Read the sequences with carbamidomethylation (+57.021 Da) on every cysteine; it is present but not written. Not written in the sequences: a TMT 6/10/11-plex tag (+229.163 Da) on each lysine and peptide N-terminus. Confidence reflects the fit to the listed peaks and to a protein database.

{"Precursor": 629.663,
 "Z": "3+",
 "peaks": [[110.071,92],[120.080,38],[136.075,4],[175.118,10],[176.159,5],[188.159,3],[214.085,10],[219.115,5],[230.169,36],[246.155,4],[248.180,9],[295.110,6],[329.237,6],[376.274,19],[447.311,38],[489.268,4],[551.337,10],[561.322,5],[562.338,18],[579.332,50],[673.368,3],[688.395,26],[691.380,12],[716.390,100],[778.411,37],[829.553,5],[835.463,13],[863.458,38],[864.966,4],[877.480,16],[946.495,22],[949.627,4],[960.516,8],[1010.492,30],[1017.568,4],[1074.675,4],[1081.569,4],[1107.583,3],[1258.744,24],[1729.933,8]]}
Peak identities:
- y1 +K, 376.274
- y2 +A, 447.311
- y3 +D, 562.338
- y4 +E, 691.380
- y5 +S, 778.411
- y6 +V, 877.480
- b1 +V, 329.237
- b3 +SY, 579.332
- b4 +H, 716.390
- b5 +F, 863.458
- b6 +M[+15.9949], 1010.492
- y4-18, 673.368
- y7-64, 960.516
- y8-64, 1107.583
- b3-18, 561.322
- b6-64, 946.495
- a3, 551.337
- a4, 688.395
- a5, 835.463
- internal FM[+15.9949], 295.110
- immonium H, 110.071
- immonium F, 120.080
- immonium Y, 136.075
- tag ion, 230.169
Peptide matches:
- VSYHFM[+15.9949]VSEDAK (prob. 0.99)
Theoretical neutral mass: 1885.9650 Da
Bond coverage: 10 of 11
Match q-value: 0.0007
Neutral mass: 1885.967 Da
Order taken from the database: S2-Y3

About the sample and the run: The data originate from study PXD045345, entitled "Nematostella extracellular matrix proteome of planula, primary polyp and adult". Sample: Nematostella vectensis. The sample: material: decellularized mesoglea (extracellular matrix). Digestion: trypsin. MS used: Q Exactive.